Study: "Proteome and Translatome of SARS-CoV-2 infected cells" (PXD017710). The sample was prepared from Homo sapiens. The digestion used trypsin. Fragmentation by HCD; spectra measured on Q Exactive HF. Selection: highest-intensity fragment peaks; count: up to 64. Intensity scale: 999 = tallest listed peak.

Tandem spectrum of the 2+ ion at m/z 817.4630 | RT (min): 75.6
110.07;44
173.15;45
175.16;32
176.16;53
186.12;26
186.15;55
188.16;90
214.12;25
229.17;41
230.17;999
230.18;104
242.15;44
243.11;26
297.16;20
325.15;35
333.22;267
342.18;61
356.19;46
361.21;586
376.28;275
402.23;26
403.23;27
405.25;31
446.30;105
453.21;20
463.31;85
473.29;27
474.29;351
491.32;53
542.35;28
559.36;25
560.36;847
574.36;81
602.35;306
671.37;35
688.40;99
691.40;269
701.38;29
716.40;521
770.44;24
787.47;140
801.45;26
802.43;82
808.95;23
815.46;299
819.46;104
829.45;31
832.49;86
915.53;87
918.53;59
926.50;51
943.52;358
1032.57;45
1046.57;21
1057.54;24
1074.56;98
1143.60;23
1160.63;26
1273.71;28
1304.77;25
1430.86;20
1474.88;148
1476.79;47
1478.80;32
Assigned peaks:
376.28  y1
463.31  y2
560.36  y3
691.40  y4
819.46  y5
918.53  y6
1032.57  y7
1160.63  y8
1273.71  y9
361.21  b1
474.29  b2
602.35  b3
716.40  b4
815.46  b5
943.52  b6
1074.56  b7
542.35  y3-18
801.45  y5-18
802.43  y5-17
1143.60  y8-17
926.50  b6-17
1057.54  b7-17
333.22  a1
446.30  a2
574.36  a3
688.40  a4
787.47  a5
915.53  a6
1046.57  a7
808.95  parent-17^2+
186.12  internal NV-28
214.12  internal NV
242.15  internal LQ
243.11  internal QN
342.18  internal QNV
356.19  internal LQN
230.17  whole tag
Possible identities:
#1 (tmt)-MLQNVQMPSK(tmt), high
Modifications: a TMT 6/10/11-plex tag on the N-terminus and a TMT 6/10/11-plex tag on K10 | Chemical formula: C65[13C]8H126N16[15N]2O19S2 | Calculated monoisotopic mass: 1632.9097 Da | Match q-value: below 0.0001 | Order not shown by the fragments: none